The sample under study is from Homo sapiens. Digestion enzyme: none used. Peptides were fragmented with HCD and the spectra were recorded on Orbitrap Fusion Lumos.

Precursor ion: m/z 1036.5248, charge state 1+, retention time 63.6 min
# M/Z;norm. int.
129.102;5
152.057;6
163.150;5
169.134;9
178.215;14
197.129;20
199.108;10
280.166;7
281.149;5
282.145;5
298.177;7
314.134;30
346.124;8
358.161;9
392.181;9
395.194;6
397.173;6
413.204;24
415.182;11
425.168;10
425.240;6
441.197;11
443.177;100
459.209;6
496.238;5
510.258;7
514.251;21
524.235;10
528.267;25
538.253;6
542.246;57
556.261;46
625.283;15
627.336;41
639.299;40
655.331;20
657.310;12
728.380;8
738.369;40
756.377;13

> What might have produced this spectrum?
{"VPTDEITVY": "99%"}

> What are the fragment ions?
281.149 y2, 197.129 b2, 298.177 b3, 413.204 b4, 542.246 b5, 655.331 b6, 756.377 b7, 395.194 b4-H2O, 524.235 b5-H2O, 738.369 b7-H2O, 169.134 a2, 514.251 a5, 627.336 a6, 728.380 a7, 314.134 internal PTD, 346.124 internal TDE, 358.161 internal DEI, 443.177 internal PTDE, 459.209 internal TDEI, 556.261 internal PTDEI, 657.310 internal PTDEIT

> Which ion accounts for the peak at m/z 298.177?
The ion observed at m/z 298.177 is b3. It represents the first 3 residues (VPT), charge 1+.

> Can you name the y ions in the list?
y2.